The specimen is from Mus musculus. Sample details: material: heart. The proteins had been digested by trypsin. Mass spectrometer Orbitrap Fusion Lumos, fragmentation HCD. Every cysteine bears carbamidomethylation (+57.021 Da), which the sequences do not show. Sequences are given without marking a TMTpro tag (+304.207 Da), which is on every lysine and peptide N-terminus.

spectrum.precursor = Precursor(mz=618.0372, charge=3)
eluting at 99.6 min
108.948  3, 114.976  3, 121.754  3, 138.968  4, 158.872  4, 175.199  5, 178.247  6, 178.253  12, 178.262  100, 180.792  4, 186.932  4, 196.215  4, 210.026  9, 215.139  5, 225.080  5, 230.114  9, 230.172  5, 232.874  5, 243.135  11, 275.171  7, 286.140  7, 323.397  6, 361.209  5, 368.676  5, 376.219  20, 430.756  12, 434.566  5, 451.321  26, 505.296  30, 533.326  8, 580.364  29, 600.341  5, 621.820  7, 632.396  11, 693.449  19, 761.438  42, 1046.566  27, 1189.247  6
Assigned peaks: 451.321 [y1] | 580.364 [y2] | 693.449 [y3] | 533.326 [b2] | 632.396 [b3] | 761.438 [b4] | 1046.566 [b7] | 286.140 [internal VAD]
Best match: DLVEVADILEK
Probability correct: 0.99
Runners-up: nothing close
Formula: C71[13C]14H144N14[15N]4O26
Mass error: +2.6 ppm
Bonds covered: 7 of 10
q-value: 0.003
Protein match: GrpE protein homolog 2, mitochondrial (Grpel2, O88396)
Residues: 111-121
Organism: Mus musculus
Observed mass: 1851.090 Da
Residues the ladder does not order: D1-L2, V5-D7